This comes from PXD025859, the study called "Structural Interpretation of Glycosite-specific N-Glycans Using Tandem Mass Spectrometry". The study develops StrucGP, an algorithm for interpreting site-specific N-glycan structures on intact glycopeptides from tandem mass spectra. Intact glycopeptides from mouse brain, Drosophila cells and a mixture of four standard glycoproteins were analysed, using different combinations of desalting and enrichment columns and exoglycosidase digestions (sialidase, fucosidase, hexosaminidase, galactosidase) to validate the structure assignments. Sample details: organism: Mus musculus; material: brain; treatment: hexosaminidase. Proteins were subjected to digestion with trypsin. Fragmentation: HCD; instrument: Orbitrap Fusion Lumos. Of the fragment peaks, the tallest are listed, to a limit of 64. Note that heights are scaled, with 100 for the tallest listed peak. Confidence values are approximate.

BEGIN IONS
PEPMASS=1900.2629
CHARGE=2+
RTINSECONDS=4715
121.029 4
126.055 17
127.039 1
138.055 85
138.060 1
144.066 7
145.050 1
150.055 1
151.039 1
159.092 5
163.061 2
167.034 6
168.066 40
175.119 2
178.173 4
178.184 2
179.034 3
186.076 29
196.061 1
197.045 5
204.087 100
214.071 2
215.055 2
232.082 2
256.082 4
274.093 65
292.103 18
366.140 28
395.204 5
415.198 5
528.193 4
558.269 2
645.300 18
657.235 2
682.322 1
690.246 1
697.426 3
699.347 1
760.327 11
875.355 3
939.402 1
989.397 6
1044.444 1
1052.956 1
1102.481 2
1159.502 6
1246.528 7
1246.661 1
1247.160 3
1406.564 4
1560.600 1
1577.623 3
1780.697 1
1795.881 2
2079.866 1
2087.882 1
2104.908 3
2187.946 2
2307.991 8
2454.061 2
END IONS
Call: LDWLGN(HexNAc3Hex4Fuc1NeuAc1)C(cam)SGLNDDSYGYR
How sure: 90%
Runners-up: none
Chemical formula: C155H235N29O79S | Calculated monoisotopic mass: 3798.4984 Da | Precursor mass error: +3.4 ppm | Cleavages seen: 13 of 17 | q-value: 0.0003 | Source protein: Sodium/potassium-transporting ATPase subunit beta-1 (Atp1b1, P14094) | Species: Mus musculus | Neutral mass: 3798.511 Da
Peaks accounted for: 175.119 y1 | 395.204 y3 | 558.269 y4 | 645.300 y5 | 760.327 y6 | 875.355 y7 | 989.397 y8 | 1102.481 y9 | 1159.502 y10 | 1246.528 y11 | 1406.564 y12 | 1577.623 y14 | 415.198 b3 | 699.347 b6 | 1560.600 y14-NH3 | 682.322 b6-NH3 | 138.055 ox HexNAc fragment | 144.066 ox HexNAc fragment | 168.066 ox HexNAc-2H2O | 186.076 ox HexNAc-H2O | 204.087 ox HexNAc | 274.093 ox NeuAc-H2O | 292.103 ox NeuAc | 366.140 ox HexHexNAc | 528.193 ox Hex2HexNAc | 657.235 ox HexHexNAcNeuAc | 1052.956 Y0^2 | 2104.908 Y0 | 2307.991 Y1 | 2454.061 Y1+Fuc | 159.092 imm(W)